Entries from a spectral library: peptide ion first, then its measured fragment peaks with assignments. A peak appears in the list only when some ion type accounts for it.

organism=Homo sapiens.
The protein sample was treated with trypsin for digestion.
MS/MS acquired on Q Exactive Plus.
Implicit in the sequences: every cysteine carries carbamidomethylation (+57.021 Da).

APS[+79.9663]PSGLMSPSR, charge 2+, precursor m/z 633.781
141.102 / 83 "a2"
157.096 / 41 "PS-CO internal"
167.081 / 103 "PS-H2O internal"
169.097 / 162 "b2"
175.118 / 96 "y1"
185.091 / 84 "PS internal"
238.117 / 92 "b3-H3PO4"
265.059 / 88 "PS[+79.9663] internal"
336.094 / 108 "b3"
342.175 / 61 "y3-NH3"
359.202 / 157 "y3"
446.234 / 250 "y4"
466.235 / 127 "y9^2"
500.746 / 999 "y10-H3PO4^2"
549.273 / 78 "y11-H3PO4^2"
577.276 / 449 "y5"
598.260 / 98 "y11^2"
690.357 / 118 "y6"
747.380 / 552 "y7"
816.403 / 100 "y8-H2O"
834.414 / 191 "y8"
931.463 / 685 "y9"
1000.483 / 209 "y10-H3PO4"
Confidence in the match: near certain

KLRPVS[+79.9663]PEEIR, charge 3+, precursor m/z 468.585
158.092 / 31 "y1-NH3"
175.118 / 138 "y1"
270.193 / 35 "y2-H2O"
288.202 / 273 "y2"
322.173 / 87 "y5^2"
332.219 / 30 "b6-H3PO4^2"
381.256 / 28 "b3-NH3"
417.245 / 86 "y3"
532.795 / 130 "y9-H3PO4^2"
546.288 / 143 "y4"
589.338 / 999 "y10-H3PO4^2"
643.342 / 205 "y5"
908.478 / 150 "y8-H3PO4"
Confidence in the match: near certain

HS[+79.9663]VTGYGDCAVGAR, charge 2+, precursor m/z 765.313
175.118 / 44 "y1"
207.087 / 130 "b2-H3PO4"
286.149 / 20 "y3-NH3"
303.177 / 53 "y3"
305.064 / 78 "b2"
306.156 / 71 "b3-H3PO4"
487.171 / 39 "b4-H2O"
633.312 / 199 "y6"
716.323 / 999 "prec-H3PO4^2"
805.359 / 165 "y8"
968.428 / 62 "y9"
1025.446 / 206 "y10"
1126.491 / 309 "y11"
1225.563 / 153 "y12"
1294.583 / 178 "y13-H3PO4"
Confidence in the match: near certain

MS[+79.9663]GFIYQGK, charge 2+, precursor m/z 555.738
120.081 / 297 "Imm-F"
129.102 / 160 "y1-H2O"
130.084 / 49 "y1-NH3"
147.113 / 99 "y1"
186.122 / 95 "y2-H2O"
201.069 / 150 "b2-H3PO4"
204.134 / 394 "y2"
249.160 / 47 "IY-CO internal"
258.090 / 129 "b3-H3PO4"
277.154 / 57 "IY internal"
292.129 / 164 "YQ internal"
299.046 / 87 "b2"
315.165 / 384 "y3-NH3"
332.192 / 359 "y3"
349.150 / 63 "YQG internal"
372.096 / 59 "S[+79.9663]GF internal"
405.158 / 133 "b4-H3PO4"
478.228 / 68 "y4-NH3"
495.255 / 999 "y4"
506.750 / 102 "prec-H3PO4^2"
518.246 / 108 "b5-H3PO4"
608.338 / 530 "y5"
755.410 / 180 "y6"
812.430 / 161 "y7"
881.449 / 307 "y8-H3PO4"
Confidence in the match: near certain

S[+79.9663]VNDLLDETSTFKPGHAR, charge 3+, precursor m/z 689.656
120.081 / 71 "Imm-F"
169.097 / 148 "b2-H3PO4"
175.119 / 54 "y1"
230.077 / 62 "ND internal"
239.077 / 58 "a2"
283.140 / 262 "b3-H3PO4"
343.162 / 56 "NDL internal"
398.167 / 324 "b4-H3PO4"
500.767 / 49 "y9^2"
511.249 / 54 "b5-H3PO4"
520.259 / 55 "y5-NH3"
537.290 / 999 "y5"
551.293 / 58 "y10^2"
615.814 / 249 "y11^2"
665.384 / 175 "y6"
673.327 / 625 "y12^2"
720.864 / 108 "y13-H2O^2"
729.871 / 675 "y13^2"
786.412 / 244 "y14^2"
812.451 / 158 "y7"
843.927 / 249 "y15^2"
Confidence in the match: near certain